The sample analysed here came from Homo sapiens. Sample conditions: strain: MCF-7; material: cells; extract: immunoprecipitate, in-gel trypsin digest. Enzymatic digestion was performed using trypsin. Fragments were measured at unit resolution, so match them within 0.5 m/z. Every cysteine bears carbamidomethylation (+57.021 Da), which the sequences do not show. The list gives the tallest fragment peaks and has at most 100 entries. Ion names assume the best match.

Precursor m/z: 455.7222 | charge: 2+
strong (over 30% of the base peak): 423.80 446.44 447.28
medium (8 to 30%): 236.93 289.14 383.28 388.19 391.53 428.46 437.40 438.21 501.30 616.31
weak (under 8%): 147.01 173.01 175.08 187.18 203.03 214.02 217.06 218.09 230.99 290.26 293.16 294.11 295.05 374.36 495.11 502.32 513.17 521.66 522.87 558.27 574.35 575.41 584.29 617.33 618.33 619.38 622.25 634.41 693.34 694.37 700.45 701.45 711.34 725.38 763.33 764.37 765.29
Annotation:
147.01  y1
218.09  y2
289.14  y3
295.05  b2
388.19  y4
446.44  p-H2O^2
495.11  a4
501.30  y5
502.32  y5+i
616.31  y6
617.33  y6+i
622.25  b5
693.34  b6
694.37  b6+i
763.33  y7
764.37  b7
765.29  b7+i
Likeliest peptide: M[+15.9949]M[+15.9949]DIVAAK
Probability correct: 99%
Mods: oxidation on M1 and oxidation on M2
Elemental formula: C37H67N9O13S2
Intensity explained: 46%
Backbone bonds with an ion: 7 of 7
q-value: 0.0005
Protein's organism: Homo sapiens
Precursor neutral mass: 909.430 Da
Order taken from the database: none